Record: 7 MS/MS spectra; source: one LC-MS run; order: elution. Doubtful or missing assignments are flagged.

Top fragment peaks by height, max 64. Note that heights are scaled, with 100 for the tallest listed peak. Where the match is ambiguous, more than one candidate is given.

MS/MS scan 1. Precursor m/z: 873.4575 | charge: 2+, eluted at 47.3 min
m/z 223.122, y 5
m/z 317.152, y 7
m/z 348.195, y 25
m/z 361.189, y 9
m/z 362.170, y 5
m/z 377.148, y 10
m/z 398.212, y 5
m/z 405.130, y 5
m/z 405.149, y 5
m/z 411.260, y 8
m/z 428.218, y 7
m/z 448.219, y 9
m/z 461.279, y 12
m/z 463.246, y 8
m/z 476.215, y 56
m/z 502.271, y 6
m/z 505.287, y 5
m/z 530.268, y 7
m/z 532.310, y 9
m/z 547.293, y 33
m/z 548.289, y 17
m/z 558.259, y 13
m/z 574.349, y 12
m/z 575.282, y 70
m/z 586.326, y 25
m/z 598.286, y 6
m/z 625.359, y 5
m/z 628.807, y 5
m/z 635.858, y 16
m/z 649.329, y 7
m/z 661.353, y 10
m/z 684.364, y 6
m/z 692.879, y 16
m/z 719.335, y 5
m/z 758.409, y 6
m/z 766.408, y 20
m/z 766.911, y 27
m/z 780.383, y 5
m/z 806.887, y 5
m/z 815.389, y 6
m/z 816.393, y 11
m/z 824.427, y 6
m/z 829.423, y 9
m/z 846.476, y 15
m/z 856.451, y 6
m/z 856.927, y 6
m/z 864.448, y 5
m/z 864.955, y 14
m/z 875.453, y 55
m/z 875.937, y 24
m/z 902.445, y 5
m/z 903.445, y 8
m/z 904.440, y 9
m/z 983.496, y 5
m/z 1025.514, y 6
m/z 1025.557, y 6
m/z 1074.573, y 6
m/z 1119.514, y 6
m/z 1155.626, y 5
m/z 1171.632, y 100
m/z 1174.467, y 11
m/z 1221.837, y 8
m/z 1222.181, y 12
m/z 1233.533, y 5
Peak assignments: 532.310 [y5]; 661.353 [y6]; 846.476 [y7]; 1074.573 [y9]; 1171.632 [y10]; 586.326 [y10 2+]; 635.858 [y11 2+]; 692.879 [y12 2+]; 766.408 [y13 2+]; 362.170 [b3]; 476.215 [b4]; 575.282 [b5]; 684.364 [y12-NH3 2+]; 558.259 [b5-NH3]; 649.329 [b11-H2O 2+]; 448.219 [a4]; 864.448 [prec-H2O 2+]; 864.955 [prec-NH3 2+]; 361.189 [int(FNV)]; 377.148 [int(DFN)]; 766.911 [y13 2+ 13C]
Best match: VDFNVPLDK(+57.02)ETGQVK 75%; else none of these 25%
Neutral mass: 1744.900 Da

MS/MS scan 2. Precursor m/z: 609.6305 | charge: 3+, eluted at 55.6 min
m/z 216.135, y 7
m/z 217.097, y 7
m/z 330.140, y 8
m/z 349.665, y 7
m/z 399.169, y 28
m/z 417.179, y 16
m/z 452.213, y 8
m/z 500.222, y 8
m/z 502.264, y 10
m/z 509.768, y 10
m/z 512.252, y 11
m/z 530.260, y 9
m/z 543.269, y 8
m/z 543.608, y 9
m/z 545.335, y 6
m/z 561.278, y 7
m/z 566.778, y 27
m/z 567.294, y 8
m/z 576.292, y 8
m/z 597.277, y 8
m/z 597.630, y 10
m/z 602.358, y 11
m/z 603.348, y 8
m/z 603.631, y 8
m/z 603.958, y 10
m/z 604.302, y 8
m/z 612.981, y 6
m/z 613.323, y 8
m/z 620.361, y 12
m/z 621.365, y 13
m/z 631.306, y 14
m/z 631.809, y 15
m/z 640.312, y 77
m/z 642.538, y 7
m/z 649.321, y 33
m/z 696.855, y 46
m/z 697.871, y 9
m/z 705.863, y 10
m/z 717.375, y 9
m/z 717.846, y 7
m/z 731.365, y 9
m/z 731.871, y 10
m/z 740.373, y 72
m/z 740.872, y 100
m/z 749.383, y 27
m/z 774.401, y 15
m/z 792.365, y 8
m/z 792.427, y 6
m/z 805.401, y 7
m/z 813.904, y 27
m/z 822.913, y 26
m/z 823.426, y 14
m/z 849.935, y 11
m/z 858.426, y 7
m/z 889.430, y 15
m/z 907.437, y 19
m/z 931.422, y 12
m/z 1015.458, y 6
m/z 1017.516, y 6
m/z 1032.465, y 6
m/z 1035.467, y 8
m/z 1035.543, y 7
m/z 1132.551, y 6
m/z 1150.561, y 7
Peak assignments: none made
Best match: no confident match
Neutral mass: 1825.870 Da

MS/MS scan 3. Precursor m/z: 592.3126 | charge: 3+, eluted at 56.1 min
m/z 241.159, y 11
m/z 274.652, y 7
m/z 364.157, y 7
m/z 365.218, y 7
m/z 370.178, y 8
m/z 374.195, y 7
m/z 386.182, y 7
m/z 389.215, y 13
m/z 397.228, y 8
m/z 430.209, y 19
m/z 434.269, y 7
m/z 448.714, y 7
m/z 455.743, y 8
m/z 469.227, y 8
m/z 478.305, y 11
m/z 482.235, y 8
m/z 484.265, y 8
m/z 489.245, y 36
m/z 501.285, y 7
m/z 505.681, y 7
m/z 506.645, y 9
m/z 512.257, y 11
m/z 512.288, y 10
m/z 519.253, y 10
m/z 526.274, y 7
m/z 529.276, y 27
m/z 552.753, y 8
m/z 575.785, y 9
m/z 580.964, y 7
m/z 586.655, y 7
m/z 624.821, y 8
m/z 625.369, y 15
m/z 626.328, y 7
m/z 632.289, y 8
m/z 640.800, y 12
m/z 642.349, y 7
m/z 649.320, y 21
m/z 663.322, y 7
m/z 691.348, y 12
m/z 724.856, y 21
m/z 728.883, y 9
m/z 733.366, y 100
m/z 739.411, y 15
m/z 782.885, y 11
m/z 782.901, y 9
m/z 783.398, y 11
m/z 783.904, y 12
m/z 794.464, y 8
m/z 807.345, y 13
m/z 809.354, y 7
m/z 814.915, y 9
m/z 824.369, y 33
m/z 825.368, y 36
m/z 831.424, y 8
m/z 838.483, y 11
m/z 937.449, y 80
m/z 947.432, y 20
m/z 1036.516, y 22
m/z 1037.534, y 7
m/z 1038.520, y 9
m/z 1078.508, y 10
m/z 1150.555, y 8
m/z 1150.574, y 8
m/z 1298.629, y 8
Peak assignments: 389.215 [y4]; 526.274 [y5]; 824.369 [y9]; 937.449 [y10]; 469.227 [y10 2+]; 1036.516 [y11]; 1150.555 [y12]; 575.785 [y12 2+]; 649.320 [y13 2+]; 733.366 [y15 2+]; 489.245 [y15 3+]; 782.901 [y16 2+]; 831.424 [y17 2+]; 478.305 [b5]; 625.369 [b6]; 739.411 [b7]; 838.483 [b8]; 814.915 [b17 2+]; 807.345 [y9-NH3]; 640.800 [y13-NH3 2+]; 724.856 [y15-NH3 2+]; 365.218 [int(PVPA)]; 430.209 [int(PAFN)]; 512.288 [int(PVPAF)]; 529.276 [int(PAFNV)]; 626.328 [int(PVPAFN)]; 783.398 [y16 2+ 13C]; 783.904 [y16 2+ 13C2]
Best match: LPVPAFNVIN(-17.03)GGSHAGNK 70%; else none of these 30%
Neutral mass: 1773.916 Da

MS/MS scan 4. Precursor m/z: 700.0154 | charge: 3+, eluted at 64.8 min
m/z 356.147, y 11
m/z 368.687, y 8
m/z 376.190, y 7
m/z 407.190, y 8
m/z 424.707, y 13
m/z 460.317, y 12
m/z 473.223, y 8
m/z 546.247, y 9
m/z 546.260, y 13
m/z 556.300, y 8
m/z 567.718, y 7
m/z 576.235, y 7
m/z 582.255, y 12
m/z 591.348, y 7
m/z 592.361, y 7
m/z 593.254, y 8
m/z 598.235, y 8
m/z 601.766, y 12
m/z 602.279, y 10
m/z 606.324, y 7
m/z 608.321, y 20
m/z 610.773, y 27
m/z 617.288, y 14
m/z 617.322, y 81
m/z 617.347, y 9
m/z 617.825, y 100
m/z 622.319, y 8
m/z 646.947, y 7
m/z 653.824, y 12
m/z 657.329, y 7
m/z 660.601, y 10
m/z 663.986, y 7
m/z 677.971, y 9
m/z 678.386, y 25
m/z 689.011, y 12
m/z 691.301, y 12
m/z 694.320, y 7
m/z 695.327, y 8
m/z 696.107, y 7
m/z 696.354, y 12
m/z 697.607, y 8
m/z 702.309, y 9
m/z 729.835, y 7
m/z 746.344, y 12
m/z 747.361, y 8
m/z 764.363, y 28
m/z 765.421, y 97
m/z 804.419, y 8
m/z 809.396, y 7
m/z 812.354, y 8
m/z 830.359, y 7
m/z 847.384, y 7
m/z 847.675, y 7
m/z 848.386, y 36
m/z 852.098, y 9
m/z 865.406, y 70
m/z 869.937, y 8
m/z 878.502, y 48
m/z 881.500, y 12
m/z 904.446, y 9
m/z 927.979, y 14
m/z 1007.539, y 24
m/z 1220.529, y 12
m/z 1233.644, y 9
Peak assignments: 460.317 [y4]; 591.348 [y5]; 678.386 [y6]; 765.421 [y7]; 878.502 [y8]; 1007.539 [y9]; 1233.644 [y11]; 617.322 [y11 2+]; 927.979 [y16 2+]; 617.288 [b5]; 764.363 [b6]; 865.406 [b7]; 546.260 [b9 2+]; 1220.529 [b10]; 610.773 [b10 2+]; 608.321 [y11-H2O 2+]; 746.344 [b6-H2O]; 847.384 [b7-H2O]; 848.386 [b7-NH3]; 473.223 [b8-NH3 2+]; 601.766 [b10-H2O 2+]; 702.309 [b12-NH3 2+]; 356.147 [int(PEE)]; 617.825 [y11 2+ 13C]
Best match: NETK(+57.02)SFTPEEISSMVLTK 70%; else none of these 30%
Neutral mass: 2097.024 Da

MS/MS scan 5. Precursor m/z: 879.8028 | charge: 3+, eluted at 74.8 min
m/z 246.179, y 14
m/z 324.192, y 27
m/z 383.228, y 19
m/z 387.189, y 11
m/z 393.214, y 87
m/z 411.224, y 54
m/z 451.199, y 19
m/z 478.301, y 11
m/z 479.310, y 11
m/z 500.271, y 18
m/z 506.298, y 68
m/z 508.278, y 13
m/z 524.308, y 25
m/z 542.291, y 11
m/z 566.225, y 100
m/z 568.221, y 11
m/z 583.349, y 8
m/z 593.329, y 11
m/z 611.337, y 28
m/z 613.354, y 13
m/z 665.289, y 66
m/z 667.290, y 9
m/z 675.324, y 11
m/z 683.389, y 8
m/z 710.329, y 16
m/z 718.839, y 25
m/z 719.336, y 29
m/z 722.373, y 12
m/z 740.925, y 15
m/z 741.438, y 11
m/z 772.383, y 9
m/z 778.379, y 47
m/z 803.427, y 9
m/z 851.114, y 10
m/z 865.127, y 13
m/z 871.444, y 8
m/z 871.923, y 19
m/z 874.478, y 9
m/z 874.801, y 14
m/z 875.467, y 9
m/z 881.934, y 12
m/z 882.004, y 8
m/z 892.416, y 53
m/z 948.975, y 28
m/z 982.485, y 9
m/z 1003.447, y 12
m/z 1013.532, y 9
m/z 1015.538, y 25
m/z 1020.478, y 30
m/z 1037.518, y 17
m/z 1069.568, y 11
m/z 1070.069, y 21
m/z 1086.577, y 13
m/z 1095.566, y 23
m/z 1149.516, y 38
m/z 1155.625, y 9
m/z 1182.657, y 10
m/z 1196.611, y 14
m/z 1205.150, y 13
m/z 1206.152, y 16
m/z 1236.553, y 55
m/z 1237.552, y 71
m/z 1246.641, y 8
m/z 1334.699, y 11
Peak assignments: 246.179 [y2]; 1095.566 [y10]; 948.975 [y17 2+]; 1069.568 [y19 2+]; 1205.150 [y22 2+]; 387.189 [b4]; 500.271 [b5]; 613.354 [b6]; 741.438 [b7]; 542.291 [b10 2+]; 1182.657 [b11]; 1196.611 [b22 2+]; 722.373 [y6-NH3]; 1070.069 [y19 2+ 13C]
Best match: VETGILKPNMVVNFAPSTIQTEVK, carrying a sodium ion in place of a proton (+21.982 Da) at an undetermined site 35%; else none of these 65%
Neutral mass: 2636.387 Da

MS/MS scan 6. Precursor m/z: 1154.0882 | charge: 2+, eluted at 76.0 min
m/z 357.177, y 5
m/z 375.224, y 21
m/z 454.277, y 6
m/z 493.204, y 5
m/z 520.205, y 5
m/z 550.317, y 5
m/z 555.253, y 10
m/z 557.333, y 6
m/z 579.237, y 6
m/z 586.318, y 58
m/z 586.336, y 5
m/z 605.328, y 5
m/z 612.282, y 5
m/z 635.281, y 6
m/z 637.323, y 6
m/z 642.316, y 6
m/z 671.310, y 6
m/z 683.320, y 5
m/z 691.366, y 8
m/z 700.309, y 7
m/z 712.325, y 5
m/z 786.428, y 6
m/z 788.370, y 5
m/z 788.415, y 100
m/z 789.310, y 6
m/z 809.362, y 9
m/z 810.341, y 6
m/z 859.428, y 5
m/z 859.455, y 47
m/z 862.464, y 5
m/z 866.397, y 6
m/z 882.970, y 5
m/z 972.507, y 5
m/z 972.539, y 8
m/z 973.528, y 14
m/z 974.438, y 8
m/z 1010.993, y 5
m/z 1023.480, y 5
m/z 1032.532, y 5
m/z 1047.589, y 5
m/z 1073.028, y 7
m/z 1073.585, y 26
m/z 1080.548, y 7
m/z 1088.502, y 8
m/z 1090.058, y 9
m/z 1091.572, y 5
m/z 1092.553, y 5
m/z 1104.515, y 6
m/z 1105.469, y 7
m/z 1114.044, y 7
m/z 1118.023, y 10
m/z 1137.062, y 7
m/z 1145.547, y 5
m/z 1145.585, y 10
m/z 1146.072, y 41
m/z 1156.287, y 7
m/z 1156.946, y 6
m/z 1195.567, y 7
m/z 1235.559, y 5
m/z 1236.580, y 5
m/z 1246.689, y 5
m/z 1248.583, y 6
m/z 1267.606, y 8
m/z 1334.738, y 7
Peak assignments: 375.224 [y3]; 691.366 [y6]; 788.415 [y7]; 859.455 [y8]; 972.539 [y9]; 1073.585 [y10]; 1090.058 [y20 2+]; 555.253 [b6]; 612.282 [b7]; 974.438 [b10]; 1032.532 [y19-H2O 2+]; 809.362 [b9-H2O]; 810.341 [b9-NH3]; 1145.585 [prec-NH3 2+]
Best match: AGPNTNGSQFFLTLAPTQSLDK 90%
Elemental formula: C102H159N27O34 | Explained intensity: 41% | Bonds covered: 10 of 21 | Neutral mass: 2306.162 Da | Specificity: one end was not made by the enzyme

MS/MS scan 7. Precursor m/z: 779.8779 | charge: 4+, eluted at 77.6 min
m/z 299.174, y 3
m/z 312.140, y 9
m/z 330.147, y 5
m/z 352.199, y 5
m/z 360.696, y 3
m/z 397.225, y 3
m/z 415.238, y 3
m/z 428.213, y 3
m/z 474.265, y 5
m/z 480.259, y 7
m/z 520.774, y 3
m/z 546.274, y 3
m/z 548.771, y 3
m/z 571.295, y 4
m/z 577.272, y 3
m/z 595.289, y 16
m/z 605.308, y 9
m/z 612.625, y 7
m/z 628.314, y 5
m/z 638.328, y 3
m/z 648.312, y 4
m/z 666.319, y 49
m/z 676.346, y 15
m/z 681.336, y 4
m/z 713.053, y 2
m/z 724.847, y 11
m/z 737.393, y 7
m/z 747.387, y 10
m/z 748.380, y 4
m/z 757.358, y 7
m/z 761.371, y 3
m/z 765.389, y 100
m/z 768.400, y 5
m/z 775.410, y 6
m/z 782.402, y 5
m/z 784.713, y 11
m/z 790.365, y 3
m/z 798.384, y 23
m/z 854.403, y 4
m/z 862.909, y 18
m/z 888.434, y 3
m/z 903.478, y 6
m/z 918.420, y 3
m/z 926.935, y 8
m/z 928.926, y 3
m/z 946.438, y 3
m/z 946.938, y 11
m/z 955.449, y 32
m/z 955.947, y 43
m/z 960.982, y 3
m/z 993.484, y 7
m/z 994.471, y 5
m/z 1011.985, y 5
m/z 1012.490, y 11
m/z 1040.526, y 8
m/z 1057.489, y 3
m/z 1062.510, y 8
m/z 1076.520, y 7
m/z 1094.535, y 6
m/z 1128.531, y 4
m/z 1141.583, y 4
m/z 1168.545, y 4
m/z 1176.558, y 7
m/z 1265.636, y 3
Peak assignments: 474.265 [y4]; 605.308 [y5]; 676.346 [y6]; 775.410 [y7]; 903.478 [y8]; 1040.526 [y9]; 520.774 [y9 2+]; 1141.583 [y10]; 571.295 [y10 2+]; 681.336 [y12 2+]; 724.847 [y13 2+]; 798.384 [y14 2+]; 862.909 [y15 2+]; 926.935 [y16 2+]; 955.449 [y17 2+]; 1011.985 [y18 2+]; 1062.510 [y19 2+]; 1176.558 [y21 2+]; 784.713 [y21 3+]; 352.199 [b3]; 480.259 [b4]; 595.289 [b5]; 666.319 [b6]; 765.389 [b7]; 993.484 [b9]; 1094.535 [b10]; 761.371 [b14 2+]; 854.403 [y15-NH3 2+]; 918.420 [y16-NH3 2+]; 946.438 [y17-H2O 2+]; 946.938 [y17-NH3 2+]; 577.272 [b5-H2O]; 648.312 [b6-H2O]; 747.387 [b7-H2O]; 1076.520 [b10-H2O]; 638.328 [a6]; 737.393 [a7]; 299.174 [int(LGQ)]; 312.140 [int(PMT-H2O)]; 330.147 [int(PMT)]; 428.213 [int(LQDA)]; 628.314 [int(PMTLGQ)]; 955.947 [y17 2+ 13C]; 1012.490 [y18 2+ 13C]
Best match: THLQDAVPMTLGQEFSGYTHQVAMGIER 75%; else none of these 25%
Neutral mass: 3115.482 Da

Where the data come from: The material is from Adineta vaga. Sample details: material: whole animal soluble protein extract. Digestion enzyme: trypsin. Source instrument: timsTOF Pro.